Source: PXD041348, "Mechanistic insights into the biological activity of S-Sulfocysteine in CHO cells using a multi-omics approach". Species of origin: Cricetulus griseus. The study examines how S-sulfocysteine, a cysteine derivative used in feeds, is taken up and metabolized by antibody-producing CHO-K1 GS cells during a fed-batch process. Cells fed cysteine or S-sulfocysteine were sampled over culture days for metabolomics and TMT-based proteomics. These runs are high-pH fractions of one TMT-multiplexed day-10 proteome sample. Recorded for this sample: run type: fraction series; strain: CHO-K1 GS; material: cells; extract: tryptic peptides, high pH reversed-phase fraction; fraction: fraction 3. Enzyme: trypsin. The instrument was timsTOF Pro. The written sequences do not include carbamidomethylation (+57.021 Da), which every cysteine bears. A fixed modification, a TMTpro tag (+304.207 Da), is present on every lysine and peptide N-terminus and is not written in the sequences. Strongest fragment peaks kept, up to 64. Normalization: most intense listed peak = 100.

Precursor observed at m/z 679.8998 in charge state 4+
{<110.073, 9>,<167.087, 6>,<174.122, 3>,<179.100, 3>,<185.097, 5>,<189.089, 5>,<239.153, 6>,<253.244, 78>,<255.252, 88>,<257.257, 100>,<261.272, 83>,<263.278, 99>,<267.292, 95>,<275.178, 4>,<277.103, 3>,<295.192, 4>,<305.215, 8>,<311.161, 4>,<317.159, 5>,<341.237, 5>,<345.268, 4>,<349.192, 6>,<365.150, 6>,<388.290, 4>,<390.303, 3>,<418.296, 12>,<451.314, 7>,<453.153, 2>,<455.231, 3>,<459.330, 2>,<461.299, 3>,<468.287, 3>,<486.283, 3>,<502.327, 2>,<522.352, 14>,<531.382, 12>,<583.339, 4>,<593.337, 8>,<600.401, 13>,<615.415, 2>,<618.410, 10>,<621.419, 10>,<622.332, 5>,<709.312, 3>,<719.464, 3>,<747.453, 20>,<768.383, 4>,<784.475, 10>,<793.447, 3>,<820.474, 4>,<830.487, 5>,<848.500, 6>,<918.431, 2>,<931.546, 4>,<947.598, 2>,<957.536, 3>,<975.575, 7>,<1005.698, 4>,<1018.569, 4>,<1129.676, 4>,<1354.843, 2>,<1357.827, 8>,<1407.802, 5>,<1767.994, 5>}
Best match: LISETTSICKPEQVAK - 99%
PTMs: only the fixed ones | Elemental formula: C101[13C]21H209N23[15N]6O36S | Error: +1.4 ppm | Backbone bonds with an ion: 10 of 15 | Neutral mass: 2715.570 Da | Order not fixed by the main ion series: S7-K10, P11-Q13
Identified fragments: 305.215 (intact tag); 390.303 (a(1)); 418.296 (b(1)); 451.314 (y(1)); 522.352 (y(2)); 531.382 (b(2)); 600.401 (b(3)-18); 618.410 (b(3)); 621.419 (y(3)); 747.453 (b(4)); 830.487 (b(5)-18); 848.500 (b(5)); 931.546 (b(6)-18); 975.575 (y(6)); 1018.569 (b(7)-18); 1767.994 (y(10))